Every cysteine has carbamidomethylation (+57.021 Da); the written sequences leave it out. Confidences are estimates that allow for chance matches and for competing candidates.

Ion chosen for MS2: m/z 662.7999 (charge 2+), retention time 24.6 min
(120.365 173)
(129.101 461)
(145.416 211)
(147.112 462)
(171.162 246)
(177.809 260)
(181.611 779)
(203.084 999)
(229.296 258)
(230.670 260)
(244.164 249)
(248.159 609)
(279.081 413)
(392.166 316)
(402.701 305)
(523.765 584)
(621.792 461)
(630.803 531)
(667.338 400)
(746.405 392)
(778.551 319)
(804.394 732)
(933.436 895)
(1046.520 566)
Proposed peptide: M[Oxidation]MLEHYQQTK
ID confidence: favoured, 70%
Lower-ranked matches: MM[Oxidation]LEHYQQTK, outside chance, 30%
Precursor neutral mass: 1323.585 Da
Ions assigned (top candidate): 147.112 is y1 | 248.159 is y2 | 667.338 is y5 | 804.394 is y6 | 402.701 is y6^2+ | 933.436 is y7 | 1046.520 is y8 | 523.765 is y8^2+ | 279.081 is b2 | 392.166 is b3 | 129.101 is y1-18 | 630.803 is prec-64^2+

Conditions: Digestion enzyme: trypsin. Instrument: Orbitrap Fusion Lumos, HCD.